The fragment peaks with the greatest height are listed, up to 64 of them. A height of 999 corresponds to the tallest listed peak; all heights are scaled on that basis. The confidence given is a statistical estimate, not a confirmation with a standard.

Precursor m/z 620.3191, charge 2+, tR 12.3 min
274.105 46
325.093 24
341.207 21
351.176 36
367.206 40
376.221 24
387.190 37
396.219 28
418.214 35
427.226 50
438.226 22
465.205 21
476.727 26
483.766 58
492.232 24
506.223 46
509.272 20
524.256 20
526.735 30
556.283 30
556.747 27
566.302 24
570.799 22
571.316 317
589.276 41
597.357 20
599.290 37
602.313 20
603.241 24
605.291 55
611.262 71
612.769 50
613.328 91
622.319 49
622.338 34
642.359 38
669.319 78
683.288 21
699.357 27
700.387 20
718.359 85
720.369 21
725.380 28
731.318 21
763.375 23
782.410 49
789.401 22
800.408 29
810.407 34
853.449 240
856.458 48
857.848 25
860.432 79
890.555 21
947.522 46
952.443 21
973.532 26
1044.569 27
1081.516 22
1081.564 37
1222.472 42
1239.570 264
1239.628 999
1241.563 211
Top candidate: TGDLAT[-18.0106]GAPGEIR
Confidence: very likely
Molecular formula: C52H86N16O19
Monoisotopic mass: 1238.6255 Da
Explained intensity: 48%
Source protein: 3-isopropylmalate dehydrogenase (leuB, B2UQ84)
Protein's organism: Akkermansia muciniphila
Precursor neutral mass: 1238.624 Da
Residues whose order the peaks leave open: T1-G2, T6-G7, P9-E11, I12-R13
Peak assignments:
274.105 46 b3
325.093 24 ?
341.207 21 ?
351.176 36 ?
367.206 40 ?
376.221 24 ?
387.190 37 b4
396.219 28 ?
418.214 35 ?
427.226 50 y9^2+
438.226 22 ?
465.205 21 ?
476.727 26 ?
483.766 58 y10^2+
492.232 24 ?
506.223 46 ?
509.272 20 ?
524.256 20 ?
526.735 30 ?
556.283 30 ?
556.747 27 ?
566.302 24 ?
570.799 22 ?
571.316 317 y5
589.276 41 ?
597.357 20 ?
599.290 37 ?
602.313 20 ?
603.241 24 ?
605.291 55 ?
611.262 71 ?
612.769 50 ?
613.328 91 ?
622.319 49 ?
622.338 34 ?
642.359 38 y6
669.319 78 b8
683.288 21 ?
699.357 27 ?
700.387 20 ?
718.359 85 ?
720.369 21 ?
725.380 28 ?
731.318 21 ?
763.375 23 ?
782.410 49 y8
789.401 22 ?
800.408 29 ?
810.407 34 ?
853.449 240 y9
856.458 48 ?
857.848 25 ?
860.432 79 ?
890.555 21 ?
947.522 46 ?
952.443 21 b11
973.532 26 ?
1044.569 27 ?
1081.516 22 ?
1081.564 37 y11
1222.472 42 ?
1239.570 264 ?
1239.628 999 parent
1241.563 211 ?

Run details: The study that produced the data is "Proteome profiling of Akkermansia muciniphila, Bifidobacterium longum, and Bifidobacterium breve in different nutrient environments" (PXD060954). Origin (species): Akkermansia muciniphila ATCC BAA-835. Experimental condition: strain: ATCC BAA-835; treatment: monoculture; medium: BHI base medium; material: cell pellet; time: 24 h. For digestion, trypsin was used. The instrument in this experiment was timsTOF Pro.